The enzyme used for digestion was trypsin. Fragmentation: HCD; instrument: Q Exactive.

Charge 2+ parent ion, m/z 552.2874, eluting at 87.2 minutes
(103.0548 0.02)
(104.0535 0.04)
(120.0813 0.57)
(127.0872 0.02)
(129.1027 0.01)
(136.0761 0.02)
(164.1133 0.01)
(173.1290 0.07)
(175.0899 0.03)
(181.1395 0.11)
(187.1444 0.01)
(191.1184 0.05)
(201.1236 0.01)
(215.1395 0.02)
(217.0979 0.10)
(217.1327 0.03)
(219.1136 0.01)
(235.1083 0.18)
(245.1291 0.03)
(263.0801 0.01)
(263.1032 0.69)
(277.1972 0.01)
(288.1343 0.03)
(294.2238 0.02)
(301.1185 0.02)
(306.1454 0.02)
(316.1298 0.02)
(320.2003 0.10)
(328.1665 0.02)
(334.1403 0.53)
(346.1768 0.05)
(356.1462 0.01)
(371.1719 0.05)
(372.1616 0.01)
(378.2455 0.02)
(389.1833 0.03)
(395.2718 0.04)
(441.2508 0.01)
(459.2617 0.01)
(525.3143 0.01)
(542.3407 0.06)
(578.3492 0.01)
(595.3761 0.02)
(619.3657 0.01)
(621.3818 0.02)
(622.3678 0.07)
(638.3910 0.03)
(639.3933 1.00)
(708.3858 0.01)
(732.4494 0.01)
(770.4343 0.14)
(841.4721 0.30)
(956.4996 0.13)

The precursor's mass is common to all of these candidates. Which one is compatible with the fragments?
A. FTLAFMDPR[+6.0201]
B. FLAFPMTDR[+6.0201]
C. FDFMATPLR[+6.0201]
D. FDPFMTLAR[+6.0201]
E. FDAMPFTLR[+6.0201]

Option E. Number of matched b and y ions: 2 for A, 2 for B, 5 for C, 4 for D and 11 for E.

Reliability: 0.99
Annotation:
104.0535 M immonium
120.0813 F immonium
164.1133 y1-17
181.1395 y1
187.1444 int(TL-28)
215.1395 int(TL)
217.1327 int(PF-28)
235.1083 a2
245.1291 int(PF)
263.1032 b2
277.1972 y2-17
294.2238 y2
306.1454 a3
316.1298 b3-18
320.2003 y5^2
328.1665 int(PFT-18)
334.1403 b3
346.1768 int(PFT)
378.2455 y3-17
395.2718 y3
459.2617 int(PFTL)
525.3143 y4-17
542.3407 y4
621.3818 y5-18
622.3678 y5-17
639.3933 y5
770.4343 y6
841.4721 y7
956.4996 y8